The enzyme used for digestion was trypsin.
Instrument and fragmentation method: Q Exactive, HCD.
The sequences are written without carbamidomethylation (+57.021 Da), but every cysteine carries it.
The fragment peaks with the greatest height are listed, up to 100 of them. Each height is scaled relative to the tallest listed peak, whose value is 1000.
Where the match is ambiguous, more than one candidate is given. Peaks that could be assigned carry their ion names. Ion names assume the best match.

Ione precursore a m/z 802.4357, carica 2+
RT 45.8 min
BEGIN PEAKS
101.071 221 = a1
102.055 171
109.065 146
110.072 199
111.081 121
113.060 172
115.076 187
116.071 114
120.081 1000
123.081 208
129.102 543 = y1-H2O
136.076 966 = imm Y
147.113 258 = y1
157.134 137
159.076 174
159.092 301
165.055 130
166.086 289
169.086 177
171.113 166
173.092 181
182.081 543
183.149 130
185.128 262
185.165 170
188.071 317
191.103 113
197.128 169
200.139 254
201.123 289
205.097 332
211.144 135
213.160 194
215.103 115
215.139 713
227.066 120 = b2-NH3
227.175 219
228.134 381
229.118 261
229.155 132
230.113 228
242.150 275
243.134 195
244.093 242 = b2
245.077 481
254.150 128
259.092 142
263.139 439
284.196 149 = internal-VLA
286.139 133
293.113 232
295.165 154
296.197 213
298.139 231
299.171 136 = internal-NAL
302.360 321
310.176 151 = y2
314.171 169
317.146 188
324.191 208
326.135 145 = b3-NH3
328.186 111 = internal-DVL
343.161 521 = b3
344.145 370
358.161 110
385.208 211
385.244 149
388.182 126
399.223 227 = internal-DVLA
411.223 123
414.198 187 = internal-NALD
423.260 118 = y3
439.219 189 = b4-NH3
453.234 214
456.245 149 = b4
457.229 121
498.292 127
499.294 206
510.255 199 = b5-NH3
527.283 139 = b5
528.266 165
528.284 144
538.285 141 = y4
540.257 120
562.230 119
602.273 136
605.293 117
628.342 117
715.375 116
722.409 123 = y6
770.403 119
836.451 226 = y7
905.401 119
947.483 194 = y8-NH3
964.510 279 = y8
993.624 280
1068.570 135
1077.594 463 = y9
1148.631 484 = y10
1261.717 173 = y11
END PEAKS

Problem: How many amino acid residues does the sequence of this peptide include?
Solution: Residues: 14.

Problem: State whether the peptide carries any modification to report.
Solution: None to report.

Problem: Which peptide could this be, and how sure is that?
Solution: QDVLAIQNALDLYK
Match confidence: secure, 99%

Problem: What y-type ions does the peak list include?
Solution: y1, y2, y3, y4, y6, y7, y8, y9, y10 and y11.